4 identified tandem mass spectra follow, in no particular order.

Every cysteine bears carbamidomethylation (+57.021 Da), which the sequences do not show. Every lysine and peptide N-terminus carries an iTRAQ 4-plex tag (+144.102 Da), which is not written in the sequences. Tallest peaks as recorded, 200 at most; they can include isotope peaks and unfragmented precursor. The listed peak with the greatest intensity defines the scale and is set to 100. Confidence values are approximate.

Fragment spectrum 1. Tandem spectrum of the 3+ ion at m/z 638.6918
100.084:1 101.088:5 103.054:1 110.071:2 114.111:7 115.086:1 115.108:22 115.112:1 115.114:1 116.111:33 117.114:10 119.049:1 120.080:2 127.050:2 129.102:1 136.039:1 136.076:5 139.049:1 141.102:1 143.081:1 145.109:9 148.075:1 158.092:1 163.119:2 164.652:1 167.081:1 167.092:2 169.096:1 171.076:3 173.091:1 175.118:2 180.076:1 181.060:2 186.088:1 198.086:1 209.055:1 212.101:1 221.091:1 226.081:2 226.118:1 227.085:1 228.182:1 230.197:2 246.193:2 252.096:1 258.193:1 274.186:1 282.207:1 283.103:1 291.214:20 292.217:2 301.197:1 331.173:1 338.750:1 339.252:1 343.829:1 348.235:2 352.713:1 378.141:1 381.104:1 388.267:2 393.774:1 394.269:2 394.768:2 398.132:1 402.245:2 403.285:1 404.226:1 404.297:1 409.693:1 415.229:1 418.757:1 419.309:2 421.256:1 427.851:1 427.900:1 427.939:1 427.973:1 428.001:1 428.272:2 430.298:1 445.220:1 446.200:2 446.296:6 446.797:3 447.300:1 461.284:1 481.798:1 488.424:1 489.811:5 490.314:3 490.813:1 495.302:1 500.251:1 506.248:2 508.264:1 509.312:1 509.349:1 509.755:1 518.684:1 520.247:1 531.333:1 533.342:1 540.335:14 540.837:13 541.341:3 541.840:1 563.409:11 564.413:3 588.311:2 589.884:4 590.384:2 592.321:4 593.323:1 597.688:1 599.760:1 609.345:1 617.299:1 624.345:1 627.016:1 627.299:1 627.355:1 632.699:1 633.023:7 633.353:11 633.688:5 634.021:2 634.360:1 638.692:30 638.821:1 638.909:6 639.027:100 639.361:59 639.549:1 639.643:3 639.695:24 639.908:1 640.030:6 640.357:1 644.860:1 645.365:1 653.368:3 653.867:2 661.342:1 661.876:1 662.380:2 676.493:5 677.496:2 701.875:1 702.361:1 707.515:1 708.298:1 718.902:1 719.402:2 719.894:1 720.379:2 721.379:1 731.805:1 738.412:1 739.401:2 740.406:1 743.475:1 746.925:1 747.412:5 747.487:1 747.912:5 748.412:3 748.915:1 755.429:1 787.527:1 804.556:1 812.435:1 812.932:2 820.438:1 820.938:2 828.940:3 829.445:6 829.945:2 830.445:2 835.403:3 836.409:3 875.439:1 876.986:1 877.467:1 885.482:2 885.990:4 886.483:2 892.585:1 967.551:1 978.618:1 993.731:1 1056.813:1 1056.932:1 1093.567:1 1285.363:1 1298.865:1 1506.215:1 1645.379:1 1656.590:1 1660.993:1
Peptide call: IYGNQDTSSQLKK
Estimated probability: 0.99
Mass error: -2.5 ppm
Protein match: Inter-alpha-trypsin inhibitor heavy chain H2 (ITIH2, P19823)
Residues: 476-488
Observed mass: 1913.054 Da
Ions assigned: y1 (291.21), y2 (563.41), y2++ (282.21), y3 (676.49), y3++ (338.75), y4 (804.56), y5++ (446.30), y6 (978.62), y6++ (489.81), y7++ (540.34), y9++ (661.88), y10++ (718.90), y11++ (747.41), y12++ (828.94), b1 (258.19), b2 (421.26), b4 (592.32), b5 (720.38), b6 (835.40), b12++ (812.44), y1-NH3 (274.19), y4-NH3 (787.53), y4-NH3++ (394.27), y7-H2O++ (531.33), y9-NH3++ (653.37), y11-H2O++ (738.41), b5-H2O (702.36), a1 (230.20), precursor-NH3+++ (633.02), precursor+++ (638.69), internal YG (221.09), Imm-Y (136.08), tag ion (145.11), reporter (114.11), reporter (115.11), reporter (115.11), reporter (115.11), reporter (116.11), reporter (117.11), y1 isotope (292.22), y4-NH3++ isotope (394.77), y5++ isotope (446.80), y5++ 2nd isotope (447.30), y6++ isotope (490.31), y6++ 2nd isotope (490.81), y7++ isotope (540.84), y7++ 2nd isotope (541.34), y7++ 3rd isotope (541.84), y2 isotope (564.41), b4 isotope (593.32), precursor-NH3+++ isotope (633.35), precursor-NH3+++ 2nd isotope (633.69), precursor-NH3+++ 3rd isotope (634.02), y9-NH3++ isotope (653.87), y3 isotope (677.50), b5 isotope (721.38), y11++ isotope (747.91), y11++ 2nd isotope (748.41), y11++ 3rd isotope (748.92), b6 isotope (836.41)

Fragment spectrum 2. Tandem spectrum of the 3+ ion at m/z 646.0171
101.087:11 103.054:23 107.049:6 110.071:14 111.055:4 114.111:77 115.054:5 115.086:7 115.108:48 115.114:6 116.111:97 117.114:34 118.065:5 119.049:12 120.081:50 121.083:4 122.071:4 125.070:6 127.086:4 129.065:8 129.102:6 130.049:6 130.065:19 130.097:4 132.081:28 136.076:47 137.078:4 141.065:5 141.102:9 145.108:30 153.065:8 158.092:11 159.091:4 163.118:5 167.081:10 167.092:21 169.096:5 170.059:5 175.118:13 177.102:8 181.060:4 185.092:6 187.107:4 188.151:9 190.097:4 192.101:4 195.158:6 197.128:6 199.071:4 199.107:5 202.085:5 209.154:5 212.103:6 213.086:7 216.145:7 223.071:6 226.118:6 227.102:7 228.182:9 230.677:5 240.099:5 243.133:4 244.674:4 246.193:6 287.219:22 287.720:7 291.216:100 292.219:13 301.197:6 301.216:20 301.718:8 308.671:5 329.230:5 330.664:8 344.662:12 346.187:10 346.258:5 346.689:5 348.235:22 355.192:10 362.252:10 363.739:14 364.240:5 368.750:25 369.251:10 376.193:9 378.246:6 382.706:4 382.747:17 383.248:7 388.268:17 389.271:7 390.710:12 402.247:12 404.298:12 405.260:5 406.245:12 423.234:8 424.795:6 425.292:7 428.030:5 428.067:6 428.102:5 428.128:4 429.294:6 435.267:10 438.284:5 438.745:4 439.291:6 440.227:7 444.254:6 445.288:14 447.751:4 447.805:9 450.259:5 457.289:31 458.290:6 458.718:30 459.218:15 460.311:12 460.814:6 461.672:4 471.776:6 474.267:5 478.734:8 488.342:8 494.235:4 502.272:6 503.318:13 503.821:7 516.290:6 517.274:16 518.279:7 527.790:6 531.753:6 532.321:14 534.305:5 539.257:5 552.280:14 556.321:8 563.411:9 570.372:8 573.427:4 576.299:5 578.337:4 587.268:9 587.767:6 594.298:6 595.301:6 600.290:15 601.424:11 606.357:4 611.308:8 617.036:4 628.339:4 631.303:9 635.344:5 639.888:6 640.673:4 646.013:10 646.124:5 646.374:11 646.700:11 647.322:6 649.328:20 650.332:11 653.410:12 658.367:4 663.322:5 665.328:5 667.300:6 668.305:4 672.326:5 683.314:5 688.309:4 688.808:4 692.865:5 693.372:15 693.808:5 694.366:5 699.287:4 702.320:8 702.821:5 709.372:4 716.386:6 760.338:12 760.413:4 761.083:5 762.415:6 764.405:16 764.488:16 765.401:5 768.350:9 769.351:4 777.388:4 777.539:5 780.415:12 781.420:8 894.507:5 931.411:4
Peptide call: KALYLQYTDETFR
Estimated probability: 0.99
Mass error: -2.6 ppm
Protein match: Ceruloplasmin (CP, P00450)
Residues: 69-81
Observed mass: 1935.029 Da
Ions assigned: y1 (175.12), y3 (423.23), y4 (552.28), y5 (667.30), y6 (768.35), y7 (931.41), b1++ (209.15), b2 (488.34), b2++ (244.67), b3 (601.42), b3++ (301.22), b4 (764.49), b4++ (382.75), b5++ (439.29), b6++ (503.32), y1-NH3 (158.09), a3 (573.43), precursor+++ (646.01), Imm-F (120.08), Imm-Y (136.08), tag ion (145.11), reporter (114.11), reporter (115.11), reporter (115.11), reporter (116.11), reporter (117.11), Imm-F isotope (121.08), Imm-Y isotope (137.08), b3++ isotope (301.72), b4++ isotope (383.25), b6++ isotope (503.82), y5 isotope (668.31), y6 isotope (769.35)

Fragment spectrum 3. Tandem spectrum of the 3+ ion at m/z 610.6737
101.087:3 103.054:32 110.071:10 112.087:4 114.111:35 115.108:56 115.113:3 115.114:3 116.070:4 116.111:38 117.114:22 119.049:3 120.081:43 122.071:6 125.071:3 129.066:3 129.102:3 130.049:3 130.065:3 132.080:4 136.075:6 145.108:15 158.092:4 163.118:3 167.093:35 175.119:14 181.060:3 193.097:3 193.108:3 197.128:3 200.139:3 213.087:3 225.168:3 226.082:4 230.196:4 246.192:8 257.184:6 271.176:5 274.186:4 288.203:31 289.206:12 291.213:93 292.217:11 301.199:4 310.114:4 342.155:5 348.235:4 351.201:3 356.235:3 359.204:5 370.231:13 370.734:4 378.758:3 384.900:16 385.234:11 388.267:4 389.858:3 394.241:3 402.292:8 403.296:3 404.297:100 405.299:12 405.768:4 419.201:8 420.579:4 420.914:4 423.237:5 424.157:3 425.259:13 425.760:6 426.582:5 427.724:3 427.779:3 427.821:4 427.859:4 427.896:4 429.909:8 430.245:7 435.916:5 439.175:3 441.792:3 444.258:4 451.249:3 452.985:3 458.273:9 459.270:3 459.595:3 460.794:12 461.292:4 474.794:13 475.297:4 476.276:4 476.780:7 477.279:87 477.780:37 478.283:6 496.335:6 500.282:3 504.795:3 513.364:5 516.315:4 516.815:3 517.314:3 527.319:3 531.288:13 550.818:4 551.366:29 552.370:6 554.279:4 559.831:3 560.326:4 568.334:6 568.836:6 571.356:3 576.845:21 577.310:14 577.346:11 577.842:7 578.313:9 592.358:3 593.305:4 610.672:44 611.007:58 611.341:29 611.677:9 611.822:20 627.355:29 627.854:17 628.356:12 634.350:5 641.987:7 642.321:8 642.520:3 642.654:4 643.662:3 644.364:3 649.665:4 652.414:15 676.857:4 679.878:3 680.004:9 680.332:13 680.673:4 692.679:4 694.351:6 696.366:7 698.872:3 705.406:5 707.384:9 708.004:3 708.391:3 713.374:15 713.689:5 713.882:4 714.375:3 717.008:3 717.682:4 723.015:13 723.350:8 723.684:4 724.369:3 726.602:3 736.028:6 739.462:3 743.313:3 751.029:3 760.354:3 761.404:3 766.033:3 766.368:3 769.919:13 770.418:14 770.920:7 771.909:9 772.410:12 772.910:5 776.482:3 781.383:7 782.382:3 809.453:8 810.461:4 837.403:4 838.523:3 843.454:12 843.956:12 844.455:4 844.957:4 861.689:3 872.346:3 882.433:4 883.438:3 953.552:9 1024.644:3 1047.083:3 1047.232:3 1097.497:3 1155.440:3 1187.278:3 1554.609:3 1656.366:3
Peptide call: FLGDKVTSYGGELR
Estimated probability: 0.99
Mass error: +3.6 ppm
Protein match: Basement membrane-specific heparan sulfate proteoglycan core protein (HSPG2, P98160)
Residues: 997-1010
Observed mass: 1828.999 Da
Ions assigned: y1 (175.12), y2 (288.20), y5 (531.29), y6 (694.35), y7 (781.38), y8 (882.43), y10++ (627.36), y12++ (713.37), y13++ (769.92), b4 (577.31), b5++ (425.26), b6++ (474.79), b8++ (568.84), b11++ (707.38), b12++ (771.91), y1-NH3 (158.09), y2-NH3 (271.18), y13-NH3++ (761.40), b7-H2O++ (516.32), b8-H2O++ (559.83), b11-NH3++ (698.87), precursor+++ (610.67), Imm-R-NH3 (112.09), Imm-F (120.08), Imm-Y (136.08), tag ion (145.11), reporter (114.11), reporter (115.11), reporter (115.11), reporter (115.11), reporter (116.11), reporter (117.11), y2 isotope (289.21), b5++ isotope (425.76), b6++ isotope (475.30), b7-H2O++ isotope (516.82), b7-H2O++ 2nd isotope (517.31), b4 isotope (578.31), precursor+++ isotope (611.01), precursor+++ 2nd isotope (611.34), precursor+++ 3rd isotope (611.68), y10++ isotope (627.85), y10++ 2nd isotope (628.36), y12++ isotope (713.88), y13++ isotope (770.42), y13++ 2nd isotope (770.92), b12++ isotope (772.41), b12++ 2nd isotope (772.91), y7 isotope (782.38), y8 isotope (883.44)

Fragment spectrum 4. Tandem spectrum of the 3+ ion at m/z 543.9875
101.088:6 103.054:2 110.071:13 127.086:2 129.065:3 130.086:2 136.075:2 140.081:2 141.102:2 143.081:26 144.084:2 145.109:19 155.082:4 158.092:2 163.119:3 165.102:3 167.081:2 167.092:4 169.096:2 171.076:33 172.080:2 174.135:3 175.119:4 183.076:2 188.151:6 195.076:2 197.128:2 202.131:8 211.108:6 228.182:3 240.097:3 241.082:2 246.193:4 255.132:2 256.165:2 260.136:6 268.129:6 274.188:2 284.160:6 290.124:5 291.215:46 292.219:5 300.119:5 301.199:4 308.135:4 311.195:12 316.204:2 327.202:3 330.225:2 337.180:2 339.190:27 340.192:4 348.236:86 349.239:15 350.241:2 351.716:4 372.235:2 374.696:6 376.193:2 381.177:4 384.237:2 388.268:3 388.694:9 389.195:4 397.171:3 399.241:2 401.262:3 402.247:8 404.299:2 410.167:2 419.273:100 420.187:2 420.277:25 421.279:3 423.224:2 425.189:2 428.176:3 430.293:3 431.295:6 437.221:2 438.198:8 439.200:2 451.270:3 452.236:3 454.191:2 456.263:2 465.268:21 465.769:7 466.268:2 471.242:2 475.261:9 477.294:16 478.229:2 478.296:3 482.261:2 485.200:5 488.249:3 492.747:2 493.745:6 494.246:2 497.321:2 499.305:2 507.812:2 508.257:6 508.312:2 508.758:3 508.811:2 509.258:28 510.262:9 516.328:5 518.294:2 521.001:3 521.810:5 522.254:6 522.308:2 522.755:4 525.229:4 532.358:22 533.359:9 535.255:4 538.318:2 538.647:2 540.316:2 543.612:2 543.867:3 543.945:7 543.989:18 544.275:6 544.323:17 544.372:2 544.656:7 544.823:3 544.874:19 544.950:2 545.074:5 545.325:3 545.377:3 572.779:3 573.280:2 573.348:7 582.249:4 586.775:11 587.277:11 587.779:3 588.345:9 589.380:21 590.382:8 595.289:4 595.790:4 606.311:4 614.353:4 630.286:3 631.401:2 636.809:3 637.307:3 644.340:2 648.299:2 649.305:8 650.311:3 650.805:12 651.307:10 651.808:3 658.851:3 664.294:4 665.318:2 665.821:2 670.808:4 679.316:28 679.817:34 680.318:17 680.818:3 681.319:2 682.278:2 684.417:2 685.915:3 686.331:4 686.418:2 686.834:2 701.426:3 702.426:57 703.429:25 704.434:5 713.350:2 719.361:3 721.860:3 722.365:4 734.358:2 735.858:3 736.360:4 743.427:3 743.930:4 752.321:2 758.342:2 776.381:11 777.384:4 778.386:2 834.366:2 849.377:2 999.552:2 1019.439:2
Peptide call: DVKPSNILVNSR
Estimated probability: 0.90
Mass error: -2.9 ppm
Observed mass: 1628.941 Da
Ions assigned: y1 (175.12), y3 (376.19), y4 (475.26), y5 (588.35), y6 (701.43), y9 (999.55), y11++ (685.92), b1 (260.14), b3 (631.40), b3++ (316.20), b6++ (465.27), b7++ (521.81), y1-NH3 (158.09), b5-H2O++ (399.24), b6-H2O++ (456.26), precursor-NH3+++ (538.32), precursor+++ (543.99), tag ion (145.11), b6++ isotope (465.77), b6++ 2nd isotope (466.27), b7++ isotope (522.31), precursor-NH3+++ isotope (538.65), precursor+++ isotope (544.32), precursor+++ 2nd isotope (544.66), y11++ isotope (686.42)

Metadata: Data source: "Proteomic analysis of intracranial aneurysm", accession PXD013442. The biological material was derived from Homo sapiens. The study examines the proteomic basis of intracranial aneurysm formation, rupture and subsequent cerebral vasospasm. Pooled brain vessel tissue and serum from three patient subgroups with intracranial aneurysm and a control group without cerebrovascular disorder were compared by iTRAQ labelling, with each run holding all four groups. Conditions of this sample: material: brain vessel tissue; groups in itraq mix: control and three intracranial aneurysm subgroups (pooled). Cleavage enzyme: trypsin. MS2 spectra: HCD, acquired on LTQ Orbitrap.